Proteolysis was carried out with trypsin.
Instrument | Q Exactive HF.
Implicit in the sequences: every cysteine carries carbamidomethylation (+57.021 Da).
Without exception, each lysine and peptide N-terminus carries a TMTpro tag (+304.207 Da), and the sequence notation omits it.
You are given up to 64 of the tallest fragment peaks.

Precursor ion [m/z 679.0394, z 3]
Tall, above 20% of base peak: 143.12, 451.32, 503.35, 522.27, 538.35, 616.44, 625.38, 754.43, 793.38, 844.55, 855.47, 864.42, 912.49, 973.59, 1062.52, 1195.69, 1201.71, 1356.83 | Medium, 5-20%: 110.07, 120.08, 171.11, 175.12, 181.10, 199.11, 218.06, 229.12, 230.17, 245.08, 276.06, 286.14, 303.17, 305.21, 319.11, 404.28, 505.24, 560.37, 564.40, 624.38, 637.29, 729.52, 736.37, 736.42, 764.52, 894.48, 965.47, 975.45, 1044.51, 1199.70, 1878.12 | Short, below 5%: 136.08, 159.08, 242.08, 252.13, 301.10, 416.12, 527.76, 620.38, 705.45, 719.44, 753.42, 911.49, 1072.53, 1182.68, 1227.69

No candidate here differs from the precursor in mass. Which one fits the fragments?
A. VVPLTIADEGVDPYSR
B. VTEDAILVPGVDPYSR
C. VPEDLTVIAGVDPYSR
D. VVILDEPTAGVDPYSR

Option D.

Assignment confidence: confident, 99%
Explained peaks: imm. Y = 136.08; y1 = 175.12; tag ion = 305.21; b1 = 404.28; b2 = 503.35; y4-NH3 = 505.24; y4 = 522.27; b3 = 616.44; y5 = 637.29; b4 = 729.52; y7 = 793.38; b5 = 844.55; y8 = 864.42; y9 = 965.47; b6 = 973.59; y10-H2O = 1044.51; y10 = 1062.52